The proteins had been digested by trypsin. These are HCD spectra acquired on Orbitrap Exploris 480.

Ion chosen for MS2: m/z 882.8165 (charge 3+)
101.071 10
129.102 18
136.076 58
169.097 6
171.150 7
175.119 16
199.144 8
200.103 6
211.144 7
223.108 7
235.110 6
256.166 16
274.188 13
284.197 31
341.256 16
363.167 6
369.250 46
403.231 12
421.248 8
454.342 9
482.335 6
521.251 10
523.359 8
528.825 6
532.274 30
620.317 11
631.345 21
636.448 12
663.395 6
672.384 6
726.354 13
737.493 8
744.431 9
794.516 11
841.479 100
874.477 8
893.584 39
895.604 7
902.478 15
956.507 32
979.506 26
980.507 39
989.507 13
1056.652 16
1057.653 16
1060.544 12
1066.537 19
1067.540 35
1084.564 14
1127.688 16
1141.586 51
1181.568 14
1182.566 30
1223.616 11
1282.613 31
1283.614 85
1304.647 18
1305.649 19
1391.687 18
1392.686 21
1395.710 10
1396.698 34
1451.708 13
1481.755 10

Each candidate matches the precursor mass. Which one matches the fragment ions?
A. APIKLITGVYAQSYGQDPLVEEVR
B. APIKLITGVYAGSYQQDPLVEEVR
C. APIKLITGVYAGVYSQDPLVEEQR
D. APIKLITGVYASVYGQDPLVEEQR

Final answer: A, APIKLITGVYAQSYGQDPLVEEVR. Matched fragment ions of the b and y series: 23 for A, 20 for B, 11 for C and 11 for D.

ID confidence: fairly confident
Identified fragments: 101.071: Q immonium, 136.076: Y immonium, 169.097: b2, 175.119: y1, 200.103: internal-AQ, 211.144: internal-PI, 235.110: internal-YA, 274.188: y2, 363.167: internal-YAQ, 369.250: b7^2, 403.231: y3, 421.248: y7^2, 523.359: b5, 528.825: b10^2, 532.274: y4, 631.345: y5, 636.448: b6, 737.493: b7, 744.431: y6, 794.516: b8, 841.479: y7, 893.584: b9, 956.507: y8, 1056.652: b10, 1057.653: b10 M+1, 1067.540: y9-17, 1084.564: y9, 1127.688: b11, 1141.586: y10, 1304.647: y11, 1305.649: y11 M+1, 1391.687: y12, 1392.686: y12 M+1